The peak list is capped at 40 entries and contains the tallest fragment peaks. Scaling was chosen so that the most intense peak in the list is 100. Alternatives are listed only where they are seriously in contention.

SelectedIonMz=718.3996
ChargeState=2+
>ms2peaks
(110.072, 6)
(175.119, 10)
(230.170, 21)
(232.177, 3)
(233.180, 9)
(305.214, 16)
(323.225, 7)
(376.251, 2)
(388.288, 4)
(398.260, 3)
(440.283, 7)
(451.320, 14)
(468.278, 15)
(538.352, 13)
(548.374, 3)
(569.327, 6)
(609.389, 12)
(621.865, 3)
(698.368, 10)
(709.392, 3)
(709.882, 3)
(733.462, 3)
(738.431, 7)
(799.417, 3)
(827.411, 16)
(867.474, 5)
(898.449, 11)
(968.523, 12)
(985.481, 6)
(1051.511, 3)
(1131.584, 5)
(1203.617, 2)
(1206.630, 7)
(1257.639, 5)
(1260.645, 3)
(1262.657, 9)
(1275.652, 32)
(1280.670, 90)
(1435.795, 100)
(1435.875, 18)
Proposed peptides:
1. [TMTpro]-YTEEASK[TMTpro] - 99%
Formula: C51[13C]14H104N10[15N]4O21
Share of listed intensity explained: 51%
Taxon: Python bivittatus
Precursor neutral mass: 1434.785 Da
Stretches of unproven order: none
Annotated peaks: 451.320 y1 +K[TMTpro], 538.352 y2 +S, 609.389 y3 +A, 738.431 y4 +E, 867.474 y5 +E, 968.523 y6 +T, 468.278 b1 +[TMTpro]-Y, 569.327 b2 +T, 698.368 b3 +E, 827.411 b4 +E, 898.449 b5 +A, 985.481 b6 +S, 440.283 a1, 799.417 a4, 709.392 prec-H2O++, 709.882 prec-NH3++, 1435.795 prec, 305.214 intact tag

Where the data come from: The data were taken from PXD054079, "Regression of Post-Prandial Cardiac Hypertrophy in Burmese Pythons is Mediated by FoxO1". The sample originates from Python bivittatus. Sample details: material: heart ventricle tissue; mixed: pooled feeding timepoints (TMT multiplex). The proteins underwent trypsin digestion. Spectra from Q Exactive HF-X. Note that fragments of known charge are reported as if singly charged.